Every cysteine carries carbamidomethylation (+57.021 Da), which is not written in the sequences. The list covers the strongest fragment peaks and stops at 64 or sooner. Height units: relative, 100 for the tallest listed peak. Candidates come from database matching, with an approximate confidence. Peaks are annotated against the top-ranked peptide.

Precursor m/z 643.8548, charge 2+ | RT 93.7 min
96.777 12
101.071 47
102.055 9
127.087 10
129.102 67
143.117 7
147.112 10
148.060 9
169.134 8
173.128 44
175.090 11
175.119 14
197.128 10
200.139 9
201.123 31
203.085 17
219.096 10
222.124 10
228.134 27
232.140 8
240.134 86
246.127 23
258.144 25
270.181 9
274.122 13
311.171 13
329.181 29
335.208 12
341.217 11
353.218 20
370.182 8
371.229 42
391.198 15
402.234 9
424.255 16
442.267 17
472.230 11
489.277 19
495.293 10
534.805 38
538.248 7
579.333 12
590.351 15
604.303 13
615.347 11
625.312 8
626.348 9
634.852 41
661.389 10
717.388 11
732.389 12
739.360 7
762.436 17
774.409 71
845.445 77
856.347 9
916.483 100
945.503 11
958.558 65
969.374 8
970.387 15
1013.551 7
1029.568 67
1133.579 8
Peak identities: 102.055 a1, 173.128 int. VT-CO, 175.119 y1, 201.123 int. VT, 240.134 b2-H2O, 258.144 b2, 353.218 b3-H2O, 371.229 b3, 424.255 b4-H2O, 442.267 b4, 489.277 y4, 495.293 b5-H2O, 579.333 y11²⁺, 604.303 y5, 634.852 precursor-H2O²⁺, 717.388 y6, 774.409 y7, 845.445 y8, 916.483 y9, 1029.568 y10
Ranking:
- EKLAAGLDNVTR (0.99)
Modified residues: none; Formula: C54H95N17O19; Monoisotopic mass: 1285.6990 Da; Share of listed intensity explained: 51%; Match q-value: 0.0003; Measured neutral mass: 1285.695 Da; Cleavage: one end was not made by the enzyme; Residues whose order the peaks leave open: N9-T11

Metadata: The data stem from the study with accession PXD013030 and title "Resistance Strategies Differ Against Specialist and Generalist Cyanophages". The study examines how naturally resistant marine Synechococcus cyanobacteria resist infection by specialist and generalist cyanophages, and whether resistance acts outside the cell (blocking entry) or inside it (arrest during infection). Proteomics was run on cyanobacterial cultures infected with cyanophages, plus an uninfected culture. Conditions of this sample: organism: Synechococcus; treatment: cyanophage infection. Digestion was done with trypsin. Spectra were acquired by HCD fragmentation; the instrument was Q Exactive.